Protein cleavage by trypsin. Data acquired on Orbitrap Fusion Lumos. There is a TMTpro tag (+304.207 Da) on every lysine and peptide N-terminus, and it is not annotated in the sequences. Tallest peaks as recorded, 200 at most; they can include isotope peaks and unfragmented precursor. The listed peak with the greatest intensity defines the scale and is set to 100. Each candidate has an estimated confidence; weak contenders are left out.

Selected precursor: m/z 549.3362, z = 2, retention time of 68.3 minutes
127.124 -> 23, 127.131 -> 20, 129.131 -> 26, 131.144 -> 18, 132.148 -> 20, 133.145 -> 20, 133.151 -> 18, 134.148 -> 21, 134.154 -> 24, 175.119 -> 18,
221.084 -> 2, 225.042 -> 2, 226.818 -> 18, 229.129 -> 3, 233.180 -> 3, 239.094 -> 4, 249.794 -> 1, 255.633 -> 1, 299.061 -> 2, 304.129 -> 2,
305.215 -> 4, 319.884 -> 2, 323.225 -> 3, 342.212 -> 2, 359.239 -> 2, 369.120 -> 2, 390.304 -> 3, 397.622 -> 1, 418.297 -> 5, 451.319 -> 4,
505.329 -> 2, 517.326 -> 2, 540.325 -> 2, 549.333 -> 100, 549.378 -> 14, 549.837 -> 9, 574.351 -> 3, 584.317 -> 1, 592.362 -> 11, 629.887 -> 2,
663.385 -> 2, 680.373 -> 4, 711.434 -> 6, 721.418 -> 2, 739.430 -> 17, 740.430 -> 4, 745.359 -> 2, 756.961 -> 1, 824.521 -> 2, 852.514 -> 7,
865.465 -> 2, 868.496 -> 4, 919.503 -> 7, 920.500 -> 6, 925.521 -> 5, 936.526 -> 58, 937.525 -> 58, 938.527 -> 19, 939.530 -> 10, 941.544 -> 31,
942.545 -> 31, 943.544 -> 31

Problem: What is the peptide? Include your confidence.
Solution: {"LSSFIAR": 0.99}

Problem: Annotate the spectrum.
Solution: 127.124 is tag reporter, 127.131 is tag reporter, 129.131 is tag reporter, 131.144 is tag reporter, 132.148 is tag reporter, 133.145 is tag reporter, 133.151 is tag reporter, 134.148 is tag reporter, 134.154 is tag reporter, 175.119 is y1, 229.129 is y2-NH3, 305.215 is cleaved tag, 342.212 is y3-NH3, 359.239 is y3, 390.304 is a1, 418.297 is b1, 505.329 is b2, 540.325 is p-H2O++, 549.333 is p++, 549.837 is p++ isotope, 574.351 is b3-H2O, 592.362 is b3, 680.373 is y6, 711.434 is a4, 721.418 is b4-H2O, 739.430 is b4, 740.430 is b4 isotope, 824.521 is a5, 852.514 is b5

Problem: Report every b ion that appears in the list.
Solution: b1, b2, b3, b4 and b5.

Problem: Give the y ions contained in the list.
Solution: y1, y3 and y6.

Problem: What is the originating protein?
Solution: Putative dehydrogenase (Bd3161, Q6MIJ5), residues 283 to 289.

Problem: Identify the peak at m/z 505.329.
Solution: The identity of the m/z 505.329 peak is b2: the first 2 residues (LS), charge 1+.